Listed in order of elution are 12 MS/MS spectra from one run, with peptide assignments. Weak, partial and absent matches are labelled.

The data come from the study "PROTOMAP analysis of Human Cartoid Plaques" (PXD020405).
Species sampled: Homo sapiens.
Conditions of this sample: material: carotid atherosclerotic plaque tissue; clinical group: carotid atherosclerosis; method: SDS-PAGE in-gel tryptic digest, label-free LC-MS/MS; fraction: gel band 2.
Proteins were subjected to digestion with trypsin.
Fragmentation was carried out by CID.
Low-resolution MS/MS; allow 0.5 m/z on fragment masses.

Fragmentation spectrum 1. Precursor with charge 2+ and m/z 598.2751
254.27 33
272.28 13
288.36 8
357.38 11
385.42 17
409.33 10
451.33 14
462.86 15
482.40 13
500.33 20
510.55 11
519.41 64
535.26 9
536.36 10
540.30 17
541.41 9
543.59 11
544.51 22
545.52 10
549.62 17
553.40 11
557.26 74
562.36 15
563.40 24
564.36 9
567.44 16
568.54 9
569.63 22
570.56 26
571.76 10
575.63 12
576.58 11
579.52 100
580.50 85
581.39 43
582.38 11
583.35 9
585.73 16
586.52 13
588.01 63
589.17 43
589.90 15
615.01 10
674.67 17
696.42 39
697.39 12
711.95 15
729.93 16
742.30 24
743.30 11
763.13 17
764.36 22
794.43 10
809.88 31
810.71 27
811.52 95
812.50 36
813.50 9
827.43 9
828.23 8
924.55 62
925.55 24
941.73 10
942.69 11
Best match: GTILDC[+57.0215]NTC[+71.0371]K
Certainty: medium, 65%
Observed mass: 1194.536 Da
Explained peaks:
254.27 b3-H2O
272.28 b3
357.38 a4
385.42 b4
462.86 y7 2+
482.40 b5-H2O
500.33 b5
519.41 y8 2+
536.36 y4
696.42 y5
697.39 y5 iso1
794.43 y6-NH3
811.52 y6
812.50 y6 iso1
924.55 y7
925.55 y7 iso1

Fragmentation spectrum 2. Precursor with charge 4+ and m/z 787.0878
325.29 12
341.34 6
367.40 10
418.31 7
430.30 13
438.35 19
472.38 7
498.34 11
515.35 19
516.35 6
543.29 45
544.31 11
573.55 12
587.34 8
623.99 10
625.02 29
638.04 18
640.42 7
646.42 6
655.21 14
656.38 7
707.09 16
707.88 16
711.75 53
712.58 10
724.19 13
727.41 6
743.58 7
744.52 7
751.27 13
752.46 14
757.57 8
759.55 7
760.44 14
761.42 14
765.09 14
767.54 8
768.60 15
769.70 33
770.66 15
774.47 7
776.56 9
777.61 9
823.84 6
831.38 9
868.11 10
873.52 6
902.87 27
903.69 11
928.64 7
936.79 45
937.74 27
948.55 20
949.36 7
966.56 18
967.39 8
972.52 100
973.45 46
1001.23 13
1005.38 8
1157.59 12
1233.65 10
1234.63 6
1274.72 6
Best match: C[+57.0215]E[+14.0157]HSQALHC[+57.0215]HPEAC[+57.0215]GPDATC[+57.0215]VNRPDGR
Certainty: medium, 80%
Observed mass: 3144.322 Da
Explained peaks:
472.38 y13 3+
573.55 y10 2+
727.41 b6
769.70 y20 3+
823.84 y15 2+
873.52 y23 3+
936.79 y17 2+
972.52 b25 3+
1001.23 b17 2+
1005.38 y18 2+
1274.72 b10

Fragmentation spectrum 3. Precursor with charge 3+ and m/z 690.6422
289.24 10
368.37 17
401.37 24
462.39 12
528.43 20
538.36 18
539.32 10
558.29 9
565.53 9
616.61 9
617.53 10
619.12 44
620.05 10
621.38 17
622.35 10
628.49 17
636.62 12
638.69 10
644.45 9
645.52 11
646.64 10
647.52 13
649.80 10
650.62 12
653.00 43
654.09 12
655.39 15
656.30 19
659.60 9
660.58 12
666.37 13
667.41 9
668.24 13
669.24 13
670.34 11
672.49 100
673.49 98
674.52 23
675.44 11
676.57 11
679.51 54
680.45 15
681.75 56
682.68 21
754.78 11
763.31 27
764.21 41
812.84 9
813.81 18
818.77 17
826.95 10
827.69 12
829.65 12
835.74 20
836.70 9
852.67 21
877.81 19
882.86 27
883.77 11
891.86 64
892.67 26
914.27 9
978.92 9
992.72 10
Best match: NC[+71.0371]EQC[+57.0215]KPFYYQHPER
Certainty: fairly high, 90%
Elemental formula: C90H128N26O27S2
Intensity explained: 18%
Species: Homo sapiens
Observed mass: 2068.905 Da
Residues whose order the peaks leave open: E3-K6, P7-Y9, P13-R15
Explained peaks:
289.24 b2
401.37 y3
538.36 y4
619.12 y9 2+
621.38 b9 2+
653.00 y14 3+
666.37 y5
891.86 y13 2+

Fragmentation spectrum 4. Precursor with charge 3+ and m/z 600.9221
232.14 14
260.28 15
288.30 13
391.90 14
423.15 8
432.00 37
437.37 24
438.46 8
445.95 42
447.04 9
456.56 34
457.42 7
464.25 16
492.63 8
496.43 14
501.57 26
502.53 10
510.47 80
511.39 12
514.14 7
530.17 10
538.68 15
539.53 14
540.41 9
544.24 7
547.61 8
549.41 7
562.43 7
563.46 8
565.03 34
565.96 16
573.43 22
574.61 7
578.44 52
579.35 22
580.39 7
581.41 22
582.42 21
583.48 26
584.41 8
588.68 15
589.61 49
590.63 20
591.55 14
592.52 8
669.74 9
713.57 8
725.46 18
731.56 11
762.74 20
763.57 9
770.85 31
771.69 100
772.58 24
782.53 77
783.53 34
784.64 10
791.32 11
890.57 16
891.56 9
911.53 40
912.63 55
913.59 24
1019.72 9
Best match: C[+57.0215]VC[+71.0371]KDNVEGFNC[+57.0215]ER
Certainty: medium, 70%
Observed mass: 1799.744 Da
Explained peaks:
260.28 b2
391.90 y6 2+
445.95 b7 2+
456.56 y7 2+
464.25 y3
501.57 b8-H2O 2+
510.47 b8 2+
544.24 b4-H2O
562.43 b4
578.44 y4
579.35 y4 iso1
669.74 b11 2+
725.46 y5
771.69 y12 2+
782.53 y6
783.53 y6 iso1
791.32 b6
890.57 b7
891.56 b7 iso1
911.53 y7
1019.72 b8

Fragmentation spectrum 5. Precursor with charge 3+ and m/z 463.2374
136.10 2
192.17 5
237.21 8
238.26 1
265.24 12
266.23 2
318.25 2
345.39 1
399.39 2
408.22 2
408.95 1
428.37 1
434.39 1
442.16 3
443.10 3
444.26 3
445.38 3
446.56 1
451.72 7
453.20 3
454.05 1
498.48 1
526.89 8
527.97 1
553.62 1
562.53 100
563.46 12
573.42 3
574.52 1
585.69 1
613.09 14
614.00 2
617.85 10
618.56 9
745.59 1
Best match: YTAGIHGN[+0.9840]EVLGR
Certainty: fairly high, 95%
Elemental formula: C60H94N18O20
Intensity explained: 68%
Species: Homo sapiens
Observed mass: 1386.690 Da
Residues whose order the peaks leave open: G4-I5, H6-N8, V10-R13
Explained peaks:
237.21 a2
265.24 b2
399.39 b8-H2O 2+
408.22 b8 2+
442.16 y8 2+
444.26 y4
526.89 y10 2+
562.53 y11 2+
573.42 y5
574.52 y5 iso1
613.09 y12 2+

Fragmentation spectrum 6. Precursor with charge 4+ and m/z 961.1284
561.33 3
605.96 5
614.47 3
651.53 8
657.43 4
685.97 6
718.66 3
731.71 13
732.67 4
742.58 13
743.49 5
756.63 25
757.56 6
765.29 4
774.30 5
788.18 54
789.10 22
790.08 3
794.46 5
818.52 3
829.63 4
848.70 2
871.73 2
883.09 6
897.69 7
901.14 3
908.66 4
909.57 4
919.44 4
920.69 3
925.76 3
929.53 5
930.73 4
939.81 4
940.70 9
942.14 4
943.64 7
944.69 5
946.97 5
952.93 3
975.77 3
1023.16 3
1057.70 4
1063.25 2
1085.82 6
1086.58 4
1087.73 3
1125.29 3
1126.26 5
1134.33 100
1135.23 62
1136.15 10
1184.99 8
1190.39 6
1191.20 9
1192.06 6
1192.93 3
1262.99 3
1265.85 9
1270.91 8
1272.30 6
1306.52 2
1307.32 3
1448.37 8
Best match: C[+57.0215]VHHGGSTFSC[+57.0215]AC[+57.0215]LPGYAGDGHQ[+0.9840]C[+57.0215]TDVDEC[+57.0215]SENR
Certainty: low, 40%
Other contenders: C[+57.0215]VHHGGSTFSC[+57.0215]AC[+57.0215]LPGYAGDGHQC[+57.0215]TDVDEC[+57.0215]SENR isolated at M+1 [very low, 15%]; C[+57.0215]VHHGGSTFSC[+57.0215]AC[+57.0215]LPGYAGDGHQC[+57.0215]TDVDEC[+57.0215]SEN[+0.9840]R [very low, 10%]
Observed mass: 3840.484 Da
Explained peaks for the first candidate:
651.53 b12 2+
731.71 b13 2+ or b21 3+
756.63 y20 3+
788.18 b14 2+
940.70 y16 2+
1134.33 y20 2+
1191.20 y21 2+
1270.91 y22 2+
1306.52 y23 2+

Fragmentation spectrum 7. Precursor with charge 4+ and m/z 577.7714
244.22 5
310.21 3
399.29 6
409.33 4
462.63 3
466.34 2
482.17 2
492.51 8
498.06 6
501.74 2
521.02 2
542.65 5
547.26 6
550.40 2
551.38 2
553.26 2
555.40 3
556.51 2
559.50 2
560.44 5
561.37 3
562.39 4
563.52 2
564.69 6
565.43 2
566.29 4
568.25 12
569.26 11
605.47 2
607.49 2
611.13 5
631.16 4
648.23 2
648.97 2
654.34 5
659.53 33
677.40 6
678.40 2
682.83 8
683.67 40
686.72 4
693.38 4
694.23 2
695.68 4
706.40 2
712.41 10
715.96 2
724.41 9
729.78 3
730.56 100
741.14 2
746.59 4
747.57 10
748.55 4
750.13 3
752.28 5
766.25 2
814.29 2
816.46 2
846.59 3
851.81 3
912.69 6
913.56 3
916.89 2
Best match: C[+71.0371]SSEEAQLEHAELQEQLHR
Certainty: medium, 70%
Observed mass: 2307.056 Da
Explained peaks:
568.25 y14 3+
712.41 y18 3+ or b18 3+

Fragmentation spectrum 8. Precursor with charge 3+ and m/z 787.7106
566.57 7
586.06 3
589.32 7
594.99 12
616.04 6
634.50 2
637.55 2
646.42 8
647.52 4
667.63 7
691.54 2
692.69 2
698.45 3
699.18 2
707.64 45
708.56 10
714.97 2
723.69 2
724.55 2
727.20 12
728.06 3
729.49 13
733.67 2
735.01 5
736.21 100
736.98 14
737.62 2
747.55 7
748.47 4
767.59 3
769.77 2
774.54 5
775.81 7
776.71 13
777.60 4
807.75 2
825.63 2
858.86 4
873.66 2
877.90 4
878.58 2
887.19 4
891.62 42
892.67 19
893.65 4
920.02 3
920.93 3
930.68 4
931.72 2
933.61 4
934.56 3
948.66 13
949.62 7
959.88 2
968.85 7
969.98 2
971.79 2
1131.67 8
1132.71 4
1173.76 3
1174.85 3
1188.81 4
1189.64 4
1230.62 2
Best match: none found
Observed mass: 2360.110 Da

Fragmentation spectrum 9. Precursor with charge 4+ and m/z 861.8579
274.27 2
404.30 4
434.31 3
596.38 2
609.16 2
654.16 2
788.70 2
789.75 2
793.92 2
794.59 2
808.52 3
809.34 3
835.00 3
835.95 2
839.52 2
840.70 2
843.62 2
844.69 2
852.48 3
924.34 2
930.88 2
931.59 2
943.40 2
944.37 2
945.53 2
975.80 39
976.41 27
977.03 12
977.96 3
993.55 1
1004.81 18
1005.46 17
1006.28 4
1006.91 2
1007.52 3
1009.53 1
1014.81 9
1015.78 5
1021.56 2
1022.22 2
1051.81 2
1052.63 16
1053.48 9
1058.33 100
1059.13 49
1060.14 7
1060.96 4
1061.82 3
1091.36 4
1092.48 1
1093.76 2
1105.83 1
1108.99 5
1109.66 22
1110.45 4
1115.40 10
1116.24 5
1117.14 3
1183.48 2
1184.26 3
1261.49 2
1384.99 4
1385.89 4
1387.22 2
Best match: C[+71.0371]VC[+57.0215]SPGYQLHPSQAYC[+57.0215]TDDNEC[+57.0215]LRDPC[+57.0215]K
Certainty: low, 40%
Observed mass: 3443.402 Da
Explained peaks:
404.30 y3
434.31 b3
943.40 y23 3+
975.80 y24 3+
976.41 b24 3+
1004.81 y25 3+
1014.81 b25 3+ or y16-NH3 2+
1115.40 y18 2+

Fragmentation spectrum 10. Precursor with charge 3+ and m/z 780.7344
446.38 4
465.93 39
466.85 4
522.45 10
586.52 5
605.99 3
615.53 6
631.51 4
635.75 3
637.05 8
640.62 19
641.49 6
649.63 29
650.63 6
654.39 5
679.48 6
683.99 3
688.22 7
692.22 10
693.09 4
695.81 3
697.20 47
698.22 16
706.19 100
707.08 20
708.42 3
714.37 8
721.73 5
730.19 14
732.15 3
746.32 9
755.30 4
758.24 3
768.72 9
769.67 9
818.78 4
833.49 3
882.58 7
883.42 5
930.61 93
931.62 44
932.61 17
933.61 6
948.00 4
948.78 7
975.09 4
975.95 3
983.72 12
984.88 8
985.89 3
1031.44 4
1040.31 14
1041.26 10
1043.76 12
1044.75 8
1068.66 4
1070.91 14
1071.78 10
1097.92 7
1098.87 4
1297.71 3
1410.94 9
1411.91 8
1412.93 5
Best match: SITC[+71.0371]IHGVWTQLPQC[+57.0215]VAIDK
Certainty: medium, 70%
Observed mass: 2339.181 Da
Explained peaks:
446.38 y4
465.93 y8 2+
522.45 y9 2+
586.52 y10 2+
637.05 y11 2+
640.62 b11-H2O 2+
649.63 b11 2+
697.20 b12-H2O 2+
706.19 b12 2+
714.37 y18 3+
730.19 y12 2+
818.78 b14 2+
833.49 y7
882.58 b8
883.42 b8 iso1
930.61 y8
931.62 y8 iso1
983.72 b17 2+
1040.31 b18 2+
1043.76 y9
1044.75 y9 iso1
1068.66 b9
1070.91 y18 2+
1097.92 b19 2+
1297.71 b11
1410.94 b12
1411.91 b12 iso1

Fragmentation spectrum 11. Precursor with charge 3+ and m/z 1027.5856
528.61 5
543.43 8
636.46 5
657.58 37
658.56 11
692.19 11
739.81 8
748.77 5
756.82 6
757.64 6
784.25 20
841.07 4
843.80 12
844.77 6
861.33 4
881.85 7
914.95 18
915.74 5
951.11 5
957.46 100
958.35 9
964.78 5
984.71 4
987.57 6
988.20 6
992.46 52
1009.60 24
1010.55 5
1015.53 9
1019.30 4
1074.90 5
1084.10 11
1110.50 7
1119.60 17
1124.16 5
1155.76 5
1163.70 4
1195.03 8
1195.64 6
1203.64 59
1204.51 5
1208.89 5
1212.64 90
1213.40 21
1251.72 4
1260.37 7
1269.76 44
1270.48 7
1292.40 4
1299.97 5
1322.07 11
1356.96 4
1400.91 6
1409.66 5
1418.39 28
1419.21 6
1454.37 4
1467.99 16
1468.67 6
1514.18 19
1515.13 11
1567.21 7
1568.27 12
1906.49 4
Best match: ALLEAPLKQSTFTLPLSN[+0.9840]QLASVNPSLVK
Certainty: fairly high, 90%
Other contenders: ALLEAPLKQSTFTLPLSNQ[+0.9840]LASVNPSLVK [very low, 5%]
Localization is not certain.
Elemental formula: C140H234N34O43
Intensity explained: 47%
Species: Homo sapiens
Observed mass: 3079.735 Da
Residues whose order the peaks leave open: A1-A5, P6-Q9, S10-F12, P15-N18, Q19-L20, P25-L27
Explained peaks for the first candidate:
543.43 y5
657.58 y6
658.56 y6 iso1
692.19 b13-H2O 2+
739.81 y7-NH3
748.77 b14-H2O 2+
756.82 y7
757.64 b14 2+
843.80 y8
844.77 y8 iso1
914.95 y9
964.78 b9
1084.10 b20 2+
1119.60 b21 2+
1155.76 y11
1212.64 b23 2+
1269.76 b24 2+
1292.40 y24 2+
1299.97 b12
1400.91 b13
1409.66 b27-H2O 2+
1418.39 b27 2+
1467.99 b28 2+
1514.18 b14
1515.13 b14 iso1
1568.27 y15

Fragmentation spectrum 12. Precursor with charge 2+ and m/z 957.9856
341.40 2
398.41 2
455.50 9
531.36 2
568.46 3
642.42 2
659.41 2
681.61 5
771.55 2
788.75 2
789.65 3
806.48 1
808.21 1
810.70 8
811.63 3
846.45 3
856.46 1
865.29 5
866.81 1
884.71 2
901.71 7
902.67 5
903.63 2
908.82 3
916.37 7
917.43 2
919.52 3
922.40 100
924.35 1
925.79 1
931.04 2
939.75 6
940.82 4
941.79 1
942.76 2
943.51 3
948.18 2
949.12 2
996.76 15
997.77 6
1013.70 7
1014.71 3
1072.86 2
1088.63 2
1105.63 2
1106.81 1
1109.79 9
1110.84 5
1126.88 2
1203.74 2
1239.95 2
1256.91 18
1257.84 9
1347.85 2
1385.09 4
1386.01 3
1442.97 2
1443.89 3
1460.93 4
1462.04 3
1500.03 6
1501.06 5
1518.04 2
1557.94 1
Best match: VSNDN[+0.9840]QFLWELIGGPPK
Certainty: low, 60%
Other contenders: VSN[+0.9840]DNQFLWELIGGPPK [very low, 25%]; VSNDNQ[+0.9840]FLWELIGGPPK [very low, 10%]
Localization is not certain.
Species: Homo sapiens
Observed mass: 1913.957 Da
Explained peaks for the first candidate:
341.40 y3
455.50 y5
531.36 b5
568.46 y6
642.42 b6-NH3
659.41 b6
681.61 y7
789.65 b7-NH3
806.48 b7
810.70 y8
811.63 y8 iso1
865.29 y15 2+
901.71 b8-H2O
908.82 y16 2+
919.52 b8
996.76 y9
997.77 y9 iso1
1105.63 b9
1106.81 b9 iso1
1109.79 y10
1110.84 y10 iso1
1239.95 y11-NH3
1256.91 y11
1257.84 y11 iso1
1347.85 b11
1385.09 y12
1386.01 y12 iso1
1443.89 b12-NH3
1460.93 b12
1462.04 b12 iso1
1500.03 y13
1501.06 y13 iso1